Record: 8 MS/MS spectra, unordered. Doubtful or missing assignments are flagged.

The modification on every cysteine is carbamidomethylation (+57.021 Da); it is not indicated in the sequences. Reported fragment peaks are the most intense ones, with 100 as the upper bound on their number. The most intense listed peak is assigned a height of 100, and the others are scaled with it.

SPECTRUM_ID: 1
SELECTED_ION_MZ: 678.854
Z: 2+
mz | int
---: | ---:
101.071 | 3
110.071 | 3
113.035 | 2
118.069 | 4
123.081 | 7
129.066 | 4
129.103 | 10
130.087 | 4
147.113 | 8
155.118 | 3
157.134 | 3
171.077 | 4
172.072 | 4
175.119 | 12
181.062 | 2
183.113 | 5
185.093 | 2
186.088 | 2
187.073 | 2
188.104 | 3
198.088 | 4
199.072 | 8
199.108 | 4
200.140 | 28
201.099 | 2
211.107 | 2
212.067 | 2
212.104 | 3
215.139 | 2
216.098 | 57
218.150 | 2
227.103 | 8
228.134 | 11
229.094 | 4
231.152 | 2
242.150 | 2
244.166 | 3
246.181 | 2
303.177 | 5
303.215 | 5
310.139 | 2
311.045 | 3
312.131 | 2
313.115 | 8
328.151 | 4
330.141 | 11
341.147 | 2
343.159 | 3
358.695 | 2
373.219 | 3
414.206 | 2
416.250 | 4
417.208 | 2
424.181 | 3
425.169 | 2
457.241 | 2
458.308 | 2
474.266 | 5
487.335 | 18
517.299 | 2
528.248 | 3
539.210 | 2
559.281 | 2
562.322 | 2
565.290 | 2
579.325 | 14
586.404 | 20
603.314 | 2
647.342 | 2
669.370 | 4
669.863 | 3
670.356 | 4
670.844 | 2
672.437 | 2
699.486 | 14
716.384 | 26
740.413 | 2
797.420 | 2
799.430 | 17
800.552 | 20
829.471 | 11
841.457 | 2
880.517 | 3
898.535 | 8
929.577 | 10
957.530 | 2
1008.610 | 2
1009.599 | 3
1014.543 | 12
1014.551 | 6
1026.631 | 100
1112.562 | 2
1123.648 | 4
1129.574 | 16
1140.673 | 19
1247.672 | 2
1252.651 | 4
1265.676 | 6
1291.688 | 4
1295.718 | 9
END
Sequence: NLDGQIHYLQR [99%]
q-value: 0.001
Source protein: Galactose-1-phosphate uridylyltransferase (GAL7, P08431)
Residues whose order the peaks leave open: N1-L2, Y8-L9
Explained peaks: 101.071 immonium Q, 110.071 immonium H, 175.119 y1, 200.140 a2, 211.107 b2-NH3, 228.134 b2, 303.177 y2, 343.159 b3, 358.695 y5++, 565.290 y9++, 579.325 y4, 716.384 y5, 829.471 y6, 957.530 y7, 1014.551 y8, 1129.574 y9

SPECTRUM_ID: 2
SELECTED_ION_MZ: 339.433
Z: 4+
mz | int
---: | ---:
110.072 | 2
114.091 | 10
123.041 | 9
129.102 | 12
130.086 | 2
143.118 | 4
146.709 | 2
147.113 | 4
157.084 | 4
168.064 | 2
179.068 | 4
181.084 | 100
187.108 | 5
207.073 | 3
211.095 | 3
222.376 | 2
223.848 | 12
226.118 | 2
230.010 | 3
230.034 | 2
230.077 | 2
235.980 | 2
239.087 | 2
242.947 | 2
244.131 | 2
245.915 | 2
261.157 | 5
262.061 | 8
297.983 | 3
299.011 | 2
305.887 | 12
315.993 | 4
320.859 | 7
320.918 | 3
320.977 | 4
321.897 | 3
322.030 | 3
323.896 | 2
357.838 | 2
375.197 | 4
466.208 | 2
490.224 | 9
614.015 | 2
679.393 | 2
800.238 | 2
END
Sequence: KKHGIDVSDNNK [90%]
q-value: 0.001
Source protein: Endoplasmic reticulum chaperone BiP (KAR2, P16474)
Residues whose order the peaks leave open: H3-D6, V7-S8
Explained peaks: 110.072 immonium H, 129.102 b2++, 130.086 y1-NH3, 147.113 y1, 244.131 y2-NH3, 261.157 y2, 375.197 y3, 490.224 y4, 679.393 b6

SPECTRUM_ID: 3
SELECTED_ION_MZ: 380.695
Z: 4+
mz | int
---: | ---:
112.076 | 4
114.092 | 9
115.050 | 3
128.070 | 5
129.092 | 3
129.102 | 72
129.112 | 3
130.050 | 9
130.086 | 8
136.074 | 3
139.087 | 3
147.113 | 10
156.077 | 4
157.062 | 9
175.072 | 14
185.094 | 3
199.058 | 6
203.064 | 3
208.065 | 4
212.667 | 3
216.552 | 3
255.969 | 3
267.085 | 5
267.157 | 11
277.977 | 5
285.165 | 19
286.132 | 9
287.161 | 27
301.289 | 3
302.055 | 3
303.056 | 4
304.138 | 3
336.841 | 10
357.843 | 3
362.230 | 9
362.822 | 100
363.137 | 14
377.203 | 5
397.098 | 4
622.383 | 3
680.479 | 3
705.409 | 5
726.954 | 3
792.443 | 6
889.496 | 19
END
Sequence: DSNDAKPSTVKTEK [90%]
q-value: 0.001
Source protein: Mitochondrial peculiar membrane protein 1 (MPM1, P40364)
Residues whose order the peaks leave open: D1-S2, N3-K6, T9-K11, T12-E13
Explained peaks: 129.102 y1-H2O, 130.086 y1-NH3, 147.113 y1, 175.072 a2, 203.064 b2, 377.203 y3, 705.409 y6, 792.443 y7, 889.496 y8

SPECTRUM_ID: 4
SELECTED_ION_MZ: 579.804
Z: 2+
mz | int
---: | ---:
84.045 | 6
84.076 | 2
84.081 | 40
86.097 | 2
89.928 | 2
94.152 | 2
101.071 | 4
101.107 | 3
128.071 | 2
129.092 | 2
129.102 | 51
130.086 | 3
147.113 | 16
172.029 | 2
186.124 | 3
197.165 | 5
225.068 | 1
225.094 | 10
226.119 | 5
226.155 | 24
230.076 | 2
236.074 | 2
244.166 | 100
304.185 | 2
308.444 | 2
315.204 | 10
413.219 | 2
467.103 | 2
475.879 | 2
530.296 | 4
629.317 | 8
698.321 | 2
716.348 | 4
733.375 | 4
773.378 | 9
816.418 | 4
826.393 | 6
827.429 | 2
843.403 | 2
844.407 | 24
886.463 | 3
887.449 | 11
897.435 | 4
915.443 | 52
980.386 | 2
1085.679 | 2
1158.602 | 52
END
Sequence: [Acetyl]-AKEDTGVTAPK [90%]
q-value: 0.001
Source protein: Tricalbin-1 (TCB1, Q12466)
Residues whose order the peaks leave open: A1-T8
Explained peaks: 84.045 immonium E-H2O, 84.081 immonium K-NH3, 101.107 immonium K, 129.102 y1-H2O, 130.086 y1-NH3, 147.113 y1, 226.155 y2-H2O, 244.166 y2, 315.204 y3, 826.393 b8-H2O, 844.407 b8, 887.449 a9, 897.435 b9-H2O, 915.443 b9, 1158.602 precursor

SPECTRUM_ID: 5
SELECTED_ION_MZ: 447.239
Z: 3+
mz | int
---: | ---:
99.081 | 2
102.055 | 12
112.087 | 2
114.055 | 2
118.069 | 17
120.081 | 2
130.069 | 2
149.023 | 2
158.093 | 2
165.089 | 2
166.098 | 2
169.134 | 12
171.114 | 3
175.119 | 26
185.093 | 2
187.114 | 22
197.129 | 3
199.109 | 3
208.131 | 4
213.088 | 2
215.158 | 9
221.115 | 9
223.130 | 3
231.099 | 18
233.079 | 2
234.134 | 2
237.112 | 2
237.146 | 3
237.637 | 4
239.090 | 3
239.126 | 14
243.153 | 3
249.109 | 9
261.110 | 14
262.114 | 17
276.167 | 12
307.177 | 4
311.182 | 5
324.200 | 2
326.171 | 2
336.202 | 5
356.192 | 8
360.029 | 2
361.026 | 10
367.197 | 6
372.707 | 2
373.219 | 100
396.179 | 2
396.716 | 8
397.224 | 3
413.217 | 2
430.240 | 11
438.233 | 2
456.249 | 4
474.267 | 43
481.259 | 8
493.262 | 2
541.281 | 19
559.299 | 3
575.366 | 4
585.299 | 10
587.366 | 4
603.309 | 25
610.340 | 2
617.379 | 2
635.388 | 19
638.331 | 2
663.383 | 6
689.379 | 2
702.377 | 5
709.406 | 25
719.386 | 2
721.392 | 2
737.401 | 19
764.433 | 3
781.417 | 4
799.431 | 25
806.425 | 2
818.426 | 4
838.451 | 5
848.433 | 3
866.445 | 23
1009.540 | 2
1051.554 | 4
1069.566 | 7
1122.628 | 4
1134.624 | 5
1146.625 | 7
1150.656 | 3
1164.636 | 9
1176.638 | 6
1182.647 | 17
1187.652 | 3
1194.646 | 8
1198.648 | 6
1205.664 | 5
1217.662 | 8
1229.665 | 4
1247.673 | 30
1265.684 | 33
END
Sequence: no peptide assigned

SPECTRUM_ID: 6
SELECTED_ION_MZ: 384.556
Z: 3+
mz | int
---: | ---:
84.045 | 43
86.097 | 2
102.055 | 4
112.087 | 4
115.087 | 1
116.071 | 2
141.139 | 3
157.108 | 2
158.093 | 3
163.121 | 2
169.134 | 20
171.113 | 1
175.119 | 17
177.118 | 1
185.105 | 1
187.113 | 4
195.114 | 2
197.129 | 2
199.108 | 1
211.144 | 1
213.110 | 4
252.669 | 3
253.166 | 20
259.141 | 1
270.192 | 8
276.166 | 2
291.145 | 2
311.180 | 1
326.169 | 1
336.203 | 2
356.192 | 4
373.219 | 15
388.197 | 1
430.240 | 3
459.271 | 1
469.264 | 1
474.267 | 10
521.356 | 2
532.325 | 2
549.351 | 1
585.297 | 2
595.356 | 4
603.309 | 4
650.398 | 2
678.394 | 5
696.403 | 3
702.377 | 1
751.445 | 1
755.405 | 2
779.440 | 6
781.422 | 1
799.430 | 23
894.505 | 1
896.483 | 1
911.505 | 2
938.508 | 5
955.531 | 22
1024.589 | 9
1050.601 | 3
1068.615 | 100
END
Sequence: ELVKAHLGER [60%]; alternatively anything else [40%]
Explained peaks: 84.045 immonium E-H2O, 86.097 immonium L/I, 102.055 a1, 112.087 immonium R-NH3, 157.108 y1-H2O, 158.093 y1-NH3, 175.119 y1, 474.267 y4, 650.398 a6, 678.394 b6

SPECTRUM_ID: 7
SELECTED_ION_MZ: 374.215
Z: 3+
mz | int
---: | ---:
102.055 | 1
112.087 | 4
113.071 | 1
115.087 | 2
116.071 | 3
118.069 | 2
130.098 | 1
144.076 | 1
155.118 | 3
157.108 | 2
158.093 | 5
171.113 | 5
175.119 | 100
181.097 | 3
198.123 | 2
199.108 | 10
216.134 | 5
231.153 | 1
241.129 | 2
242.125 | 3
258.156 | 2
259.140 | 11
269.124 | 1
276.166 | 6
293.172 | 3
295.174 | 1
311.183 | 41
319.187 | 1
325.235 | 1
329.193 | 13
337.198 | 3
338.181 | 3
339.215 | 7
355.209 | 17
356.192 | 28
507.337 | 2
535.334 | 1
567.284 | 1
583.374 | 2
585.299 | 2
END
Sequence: no reliable match

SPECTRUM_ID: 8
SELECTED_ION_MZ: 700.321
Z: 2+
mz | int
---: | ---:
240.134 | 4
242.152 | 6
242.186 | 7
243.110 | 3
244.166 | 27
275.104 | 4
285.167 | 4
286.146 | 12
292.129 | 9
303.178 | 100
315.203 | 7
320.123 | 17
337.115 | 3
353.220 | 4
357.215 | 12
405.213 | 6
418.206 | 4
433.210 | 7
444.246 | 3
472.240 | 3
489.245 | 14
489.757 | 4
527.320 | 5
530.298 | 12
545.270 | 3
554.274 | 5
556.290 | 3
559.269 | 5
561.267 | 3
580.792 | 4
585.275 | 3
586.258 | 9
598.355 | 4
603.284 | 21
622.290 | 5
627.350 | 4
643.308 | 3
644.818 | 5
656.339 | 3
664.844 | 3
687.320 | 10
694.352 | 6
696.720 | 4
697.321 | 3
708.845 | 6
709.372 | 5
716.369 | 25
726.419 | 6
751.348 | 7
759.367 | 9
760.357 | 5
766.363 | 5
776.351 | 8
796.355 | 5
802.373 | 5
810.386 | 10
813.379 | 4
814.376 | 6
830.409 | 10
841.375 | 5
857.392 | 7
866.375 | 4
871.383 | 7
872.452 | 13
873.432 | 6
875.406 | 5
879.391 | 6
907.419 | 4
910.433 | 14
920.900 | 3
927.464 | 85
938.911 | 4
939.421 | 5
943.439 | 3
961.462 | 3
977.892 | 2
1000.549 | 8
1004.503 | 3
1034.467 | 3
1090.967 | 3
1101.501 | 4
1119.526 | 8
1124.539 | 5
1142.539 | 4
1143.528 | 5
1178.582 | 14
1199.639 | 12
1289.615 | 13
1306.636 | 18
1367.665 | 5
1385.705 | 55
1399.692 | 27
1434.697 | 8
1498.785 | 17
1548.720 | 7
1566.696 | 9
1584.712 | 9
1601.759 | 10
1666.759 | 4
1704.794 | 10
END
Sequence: no reliable match

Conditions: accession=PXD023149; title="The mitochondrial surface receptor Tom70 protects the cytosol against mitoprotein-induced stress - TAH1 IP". Species sampled: Saccharomyces cerevisiae. Enzymatic digestion was performed using trypsin. The instrument in this experiment was Q Exactive HF. Processing: isotope clusters collapsed and converted to charge 1; other peaks left as measured.